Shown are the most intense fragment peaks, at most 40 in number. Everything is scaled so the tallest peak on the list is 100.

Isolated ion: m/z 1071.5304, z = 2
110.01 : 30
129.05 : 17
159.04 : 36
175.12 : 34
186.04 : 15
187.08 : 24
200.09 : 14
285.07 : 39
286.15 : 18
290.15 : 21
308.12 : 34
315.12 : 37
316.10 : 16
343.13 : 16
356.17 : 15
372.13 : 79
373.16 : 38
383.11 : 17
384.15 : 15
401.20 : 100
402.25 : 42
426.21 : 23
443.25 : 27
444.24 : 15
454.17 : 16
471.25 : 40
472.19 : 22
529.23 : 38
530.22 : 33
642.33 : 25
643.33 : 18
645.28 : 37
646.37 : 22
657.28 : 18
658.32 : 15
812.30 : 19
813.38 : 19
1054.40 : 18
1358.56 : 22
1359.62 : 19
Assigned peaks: 175.12 [y1]; 401.20 [y3]; 529.23 [y4]; 642.33 [y5]; 812.30 [y7]; 187.08 [b2]; 315.12 [b3]; 372.13 [b4]; 471.25 [b5]; 657.28 [b6]; 383.11 [y3-H2O]; 454.17 [b5-NH3]; 443.25 [a5]
Putative peptide: DAQGVWQGEETEAVLKPER
Est. probability: 99%
Competing matches: none found
Chemical formula: C92H144N26O33 | Theoretical neutral mass: 2141.0389 Da | Intensity explained: 43% | Cleavages seen: 10 of 18 | Observed mass: 2141.046 Da | Stretches of unproven order: D1-A2, Q7-E12, A13-V14, P17-E18

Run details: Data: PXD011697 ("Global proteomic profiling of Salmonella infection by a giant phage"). The sample material stems from Salmonella phage SPN3US. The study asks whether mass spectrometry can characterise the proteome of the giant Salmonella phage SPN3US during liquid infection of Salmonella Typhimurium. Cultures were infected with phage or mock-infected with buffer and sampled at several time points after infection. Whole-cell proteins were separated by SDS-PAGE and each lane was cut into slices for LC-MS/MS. Experimental condition: material: cells; medium: M9CA medium with glucose. Proteins were subjected to digestion with trypsin. Source instrument: Orbitrap Fusion Lumos. Fragments were measured at unit resolution, so match them within 0.5 m/z.